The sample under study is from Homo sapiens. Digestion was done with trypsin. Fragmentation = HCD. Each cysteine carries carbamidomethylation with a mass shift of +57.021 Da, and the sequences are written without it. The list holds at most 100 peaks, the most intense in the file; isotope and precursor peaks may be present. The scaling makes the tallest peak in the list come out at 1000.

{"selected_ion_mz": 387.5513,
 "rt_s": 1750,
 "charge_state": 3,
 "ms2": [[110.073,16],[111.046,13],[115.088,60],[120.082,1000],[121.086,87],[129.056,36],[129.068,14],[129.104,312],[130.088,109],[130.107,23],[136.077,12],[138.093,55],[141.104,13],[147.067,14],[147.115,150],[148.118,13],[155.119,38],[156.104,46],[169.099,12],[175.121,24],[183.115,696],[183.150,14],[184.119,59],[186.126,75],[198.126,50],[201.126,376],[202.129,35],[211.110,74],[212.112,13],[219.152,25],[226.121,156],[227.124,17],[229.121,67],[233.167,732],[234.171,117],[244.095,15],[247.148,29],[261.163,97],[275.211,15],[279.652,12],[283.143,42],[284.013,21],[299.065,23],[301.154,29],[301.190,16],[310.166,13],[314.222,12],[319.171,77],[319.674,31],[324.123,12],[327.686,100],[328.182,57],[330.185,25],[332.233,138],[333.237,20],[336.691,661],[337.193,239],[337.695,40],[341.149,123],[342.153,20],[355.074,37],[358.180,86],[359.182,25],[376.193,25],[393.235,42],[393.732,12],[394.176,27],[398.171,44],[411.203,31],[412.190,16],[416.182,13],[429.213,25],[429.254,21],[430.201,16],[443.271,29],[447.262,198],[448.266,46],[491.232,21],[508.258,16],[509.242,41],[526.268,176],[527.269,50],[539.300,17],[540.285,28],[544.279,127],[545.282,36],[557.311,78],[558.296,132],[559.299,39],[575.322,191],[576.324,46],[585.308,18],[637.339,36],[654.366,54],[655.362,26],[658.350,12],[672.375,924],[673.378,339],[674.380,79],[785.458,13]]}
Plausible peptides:
1) EVFIPQDGKK, 99%
Chemical formula: C53H85N13O16
Precursor error: +7.2 ppm
Explained intensity: 79%
Bond coverage: 8 of 9
Source protein: Cysteine--tRNA ligase, cytoplasmic (CARS1, P49589)
Species: Homo sapiens
Observed mass: 1159.632 Da
Order taken from the database: E1-V2
Assignments: imm F = 120.082; imm F M+1 = 121.086; y1-H2O = 129.104; y1-NH3 = 130.088; y1-H2O M+1 = 130.107; y1 = 147.115; y1 M+1 = 148.118; internal-GK = 186.126; internal-PQ-CO = 198.126; a2 = 201.126; a2 M+1 = 202.129; b2-H2O = 211.110; b2-H2O M+1 = 212.112; internal-VF-CO = 219.152; internal-PQ = 226.121; internal-PQ M+1 = 227.124; b2 = 229.121; internal-FI-CO = 233.167; internal-FI-CO M+1 = 234.171; internal-QD = 244.095; internal-VF = 247.148; internal-FI = 261.163; y2 = 275.211; y5-NH3²⁺ = 279.652; internal-DGK = 301.154; y3-H2O = 314.222; y6-H2O²⁺ = 327.686; y3 = 332.233; y3 M+1 = 333.237; y6²⁺ = 336.691; y6²⁺ M+1 = 337.193; y6²⁺ M+2 = 337.695; internal-PQD = 341.149; internal-PQD M+1 = 342.153; b3-H2O = 358.180; b3-H2O M+1 = 359.182; b3 = 376.193; y7²⁺ = 393.235; internal-PQDG = 398.171; internal-QDGK = 429.213; y4-H2O = 429.254; y4 = 447.262; y4 M+1 = 448.266; internal-PQDGK = 526.268; internal-PQDGK M+1 = 527.269; y5-H2O = 557.311; y5-NH3 = 558.296; y5-NH3 M+1 = 559.299; y5 = 575.322; y5 M+1 = 576.324; y6-H2O = 654.366; y6 = 672.375; y6 M+1 = 673.378; y6 M+2 = 674.380; y7 = 785.458